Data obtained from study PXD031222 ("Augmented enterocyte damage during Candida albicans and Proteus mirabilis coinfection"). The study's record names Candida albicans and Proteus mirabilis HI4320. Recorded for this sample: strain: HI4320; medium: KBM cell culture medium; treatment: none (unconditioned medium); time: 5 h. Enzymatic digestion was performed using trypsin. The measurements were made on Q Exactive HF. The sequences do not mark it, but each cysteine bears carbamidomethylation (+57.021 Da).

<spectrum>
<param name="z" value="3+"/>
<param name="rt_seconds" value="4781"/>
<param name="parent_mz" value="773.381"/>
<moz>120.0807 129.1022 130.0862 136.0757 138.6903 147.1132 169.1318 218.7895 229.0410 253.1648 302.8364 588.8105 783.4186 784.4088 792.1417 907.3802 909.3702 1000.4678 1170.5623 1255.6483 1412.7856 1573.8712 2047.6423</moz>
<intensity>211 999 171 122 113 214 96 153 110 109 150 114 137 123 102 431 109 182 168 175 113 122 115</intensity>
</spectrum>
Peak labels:
- 147.11: y1
- 907.38: y8
- 783.42: b6
- 1000.47: b8
- 1170.56: b10
- 129.10: y1-H2O
- 130.09: y1-NH3
- 120.08: imm(F)
Leading candidate: [Delta:H(2)C(2)]-IRFPQDCGIGIKPCSEEGTK
Assignment confidence: very weak
Observed mass: 2317.121 Da